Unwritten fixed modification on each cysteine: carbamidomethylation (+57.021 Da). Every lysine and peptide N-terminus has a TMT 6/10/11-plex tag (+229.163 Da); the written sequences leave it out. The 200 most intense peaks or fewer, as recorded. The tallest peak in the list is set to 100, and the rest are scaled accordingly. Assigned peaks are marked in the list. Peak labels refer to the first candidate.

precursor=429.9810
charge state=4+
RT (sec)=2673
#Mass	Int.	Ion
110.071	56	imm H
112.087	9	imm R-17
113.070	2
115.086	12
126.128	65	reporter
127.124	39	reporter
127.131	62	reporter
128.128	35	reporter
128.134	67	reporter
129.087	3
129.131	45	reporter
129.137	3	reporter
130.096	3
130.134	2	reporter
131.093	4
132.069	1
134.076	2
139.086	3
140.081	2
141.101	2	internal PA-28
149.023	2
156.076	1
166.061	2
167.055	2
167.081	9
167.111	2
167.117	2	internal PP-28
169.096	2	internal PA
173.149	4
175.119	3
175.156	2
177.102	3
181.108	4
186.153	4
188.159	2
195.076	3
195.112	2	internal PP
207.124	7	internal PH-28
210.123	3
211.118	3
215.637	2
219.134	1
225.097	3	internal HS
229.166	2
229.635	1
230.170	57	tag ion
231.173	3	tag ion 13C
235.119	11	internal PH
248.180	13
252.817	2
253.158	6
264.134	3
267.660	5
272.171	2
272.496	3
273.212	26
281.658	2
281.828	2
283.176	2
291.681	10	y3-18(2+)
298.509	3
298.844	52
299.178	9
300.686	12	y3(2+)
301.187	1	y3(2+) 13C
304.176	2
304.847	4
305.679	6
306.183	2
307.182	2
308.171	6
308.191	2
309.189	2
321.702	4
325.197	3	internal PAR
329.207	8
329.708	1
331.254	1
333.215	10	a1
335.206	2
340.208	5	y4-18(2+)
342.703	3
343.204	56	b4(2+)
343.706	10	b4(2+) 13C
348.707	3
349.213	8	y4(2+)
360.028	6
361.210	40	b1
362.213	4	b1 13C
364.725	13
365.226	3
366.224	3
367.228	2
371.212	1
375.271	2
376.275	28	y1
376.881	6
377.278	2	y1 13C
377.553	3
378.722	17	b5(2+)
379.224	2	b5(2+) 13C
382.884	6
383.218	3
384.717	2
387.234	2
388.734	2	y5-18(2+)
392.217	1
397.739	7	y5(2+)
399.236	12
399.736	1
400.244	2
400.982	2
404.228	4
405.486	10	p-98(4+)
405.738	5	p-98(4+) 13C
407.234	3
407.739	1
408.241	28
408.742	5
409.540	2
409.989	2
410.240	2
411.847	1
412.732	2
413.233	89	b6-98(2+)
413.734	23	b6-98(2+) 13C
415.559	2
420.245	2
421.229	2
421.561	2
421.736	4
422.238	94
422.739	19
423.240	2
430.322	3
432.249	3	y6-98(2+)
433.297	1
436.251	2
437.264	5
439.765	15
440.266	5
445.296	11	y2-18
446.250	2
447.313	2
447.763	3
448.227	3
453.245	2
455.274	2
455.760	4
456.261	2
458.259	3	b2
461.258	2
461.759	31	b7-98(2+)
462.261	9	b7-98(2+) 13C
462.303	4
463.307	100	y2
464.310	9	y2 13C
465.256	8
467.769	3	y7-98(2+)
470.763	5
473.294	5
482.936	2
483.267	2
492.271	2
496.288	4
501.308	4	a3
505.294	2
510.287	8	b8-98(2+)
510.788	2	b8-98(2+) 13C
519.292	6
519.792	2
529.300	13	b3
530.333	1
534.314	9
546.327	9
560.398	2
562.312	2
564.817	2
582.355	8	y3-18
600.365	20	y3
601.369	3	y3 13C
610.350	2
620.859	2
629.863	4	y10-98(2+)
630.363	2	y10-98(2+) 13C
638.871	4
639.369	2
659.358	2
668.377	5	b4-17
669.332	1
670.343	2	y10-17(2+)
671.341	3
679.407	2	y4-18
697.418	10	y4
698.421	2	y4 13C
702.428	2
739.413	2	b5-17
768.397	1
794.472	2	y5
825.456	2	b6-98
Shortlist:
* MPARAS[Phospho]PPHSK - 99%
Modifications: phosphorylation on S6
Calculated mass: 1715.8948 Da
Precursor error: +0.1 ppm
Share of listed intensity explained: 62%
Cleavages seen: 10 of 10
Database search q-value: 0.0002
Species: Homo sapiens
Observed mass: 1715.895 Da

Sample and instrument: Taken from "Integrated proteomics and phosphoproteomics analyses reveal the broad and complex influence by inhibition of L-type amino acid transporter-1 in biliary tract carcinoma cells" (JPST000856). The analysed material came from Homo sapiens. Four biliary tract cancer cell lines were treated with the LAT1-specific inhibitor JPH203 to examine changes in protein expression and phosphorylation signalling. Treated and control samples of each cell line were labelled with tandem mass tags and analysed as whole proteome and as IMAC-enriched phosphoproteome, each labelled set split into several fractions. Sample conditions: strain: HuCCT1; material: biliary tract cancer cells; extract: IMAC phosphopeptide enrichment. Protease for the digest: trypsin. Source instrument: Q Exactive.